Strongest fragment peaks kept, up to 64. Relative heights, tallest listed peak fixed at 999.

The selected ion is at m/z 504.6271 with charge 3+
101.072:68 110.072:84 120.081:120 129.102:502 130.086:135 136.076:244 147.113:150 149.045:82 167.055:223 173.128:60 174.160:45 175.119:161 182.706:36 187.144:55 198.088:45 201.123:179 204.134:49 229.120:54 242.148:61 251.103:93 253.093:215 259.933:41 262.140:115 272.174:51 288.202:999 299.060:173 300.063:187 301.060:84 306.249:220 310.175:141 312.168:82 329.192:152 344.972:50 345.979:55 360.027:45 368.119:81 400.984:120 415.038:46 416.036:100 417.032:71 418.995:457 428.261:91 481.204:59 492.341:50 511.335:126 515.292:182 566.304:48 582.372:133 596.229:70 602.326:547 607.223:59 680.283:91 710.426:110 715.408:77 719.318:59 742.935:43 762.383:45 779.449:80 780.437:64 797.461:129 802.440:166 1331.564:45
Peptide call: LRLQAQSLSSVGPR
Estimated confidence: 99%
Modified residues: none
Theoretical neutral mass: 1510.8580 Da
Share of listed intensity explained: 27%
Cleavages seen: 10 of 13
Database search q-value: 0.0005
Protein match: U4/U6.U5 tri-snRNP-associated protein 1 (Sart1, Q9Z315)
Location: 372-385
Protein's organism: Mus musculus
Observed mass: 1510.859 Da
Annotated peaks:
- imm(Q), 101.072
- y1, 175.119
- y2, 272.174
- y3-NH3, 312.168
- y3, 329.192
- y4, 428.261
- b4, 511.335
- y5, 515.292
- b5, 582.372
- y6, 602.326
- b6, 710.426
- y7, 715.408
- b7-H2O, 779.449
- b7-NH3, 780.437
- b7, 797.461
- y8, 802.440

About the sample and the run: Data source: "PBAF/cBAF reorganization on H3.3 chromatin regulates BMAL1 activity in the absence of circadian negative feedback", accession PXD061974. The origin of the sample is Mus musculus. Sample conditions: material: liver nuclei (MNase-digested chromatin extract); genotype: FLAG-HA-H3.3A heterozygous; treatment: native anti-HA pull-down (bait FLAG-HA-H3.3A nucleosomes); time: CT20; setting: constant darkness after 12 h light-dark entrainment. Cleaved with trypsin. Spectrometer: Q Exactive HF.